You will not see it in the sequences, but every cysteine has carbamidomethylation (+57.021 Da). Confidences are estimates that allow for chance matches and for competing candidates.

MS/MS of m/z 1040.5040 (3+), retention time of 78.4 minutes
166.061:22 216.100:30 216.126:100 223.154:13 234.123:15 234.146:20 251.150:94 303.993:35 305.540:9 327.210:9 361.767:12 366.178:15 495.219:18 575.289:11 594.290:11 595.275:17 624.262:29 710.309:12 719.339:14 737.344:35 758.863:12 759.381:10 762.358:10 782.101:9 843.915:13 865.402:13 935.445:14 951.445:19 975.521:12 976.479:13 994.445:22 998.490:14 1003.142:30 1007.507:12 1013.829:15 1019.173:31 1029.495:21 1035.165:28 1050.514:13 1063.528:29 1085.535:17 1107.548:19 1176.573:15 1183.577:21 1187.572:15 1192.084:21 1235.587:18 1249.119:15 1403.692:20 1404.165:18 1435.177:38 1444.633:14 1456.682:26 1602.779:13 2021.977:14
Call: LHDEEIQELQAQIQEQHVQIDM(+15.99)DVSK (prob. 0.99)
Modifications: oxidation on M22
Monoisotopic mass: 3118.4877 Da
Cleavages seen: 14 of 25
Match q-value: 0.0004
Source protein: Vimentin (VIM, P48616)
Residues: 237-262
Precursor neutral mass: 3118.490 Da
Order not shown by the fragments: L1-H2, L9-Q10, A11-Q16, Q19-I20, M22-V24, S25-K26
Peak identities:
223.154 a2
234.146 y2
251.150 b2
366.178 b3
495.219 b4
594.290 y10(2+)
595.275 y5
624.262 b5
710.309 y6
719.339 b6-H2O
737.344 b6
865.402 b7
951.445 y8
994.445 b8
1019.173 precursor-CH4SO(3+)
1050.514 y9
1063.528 y18(2+)
1183.577 y20-NH3(2+)
1187.572 y10
1192.084 y20(2+)
1235.587 b10
1435.177 y24(2+)

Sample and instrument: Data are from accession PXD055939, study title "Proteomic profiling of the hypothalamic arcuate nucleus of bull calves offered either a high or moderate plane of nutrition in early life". Organism(s): Bos taurus. The digestion used trypsin. Instrument and fragmentation method: Q Exactive HF, HCD.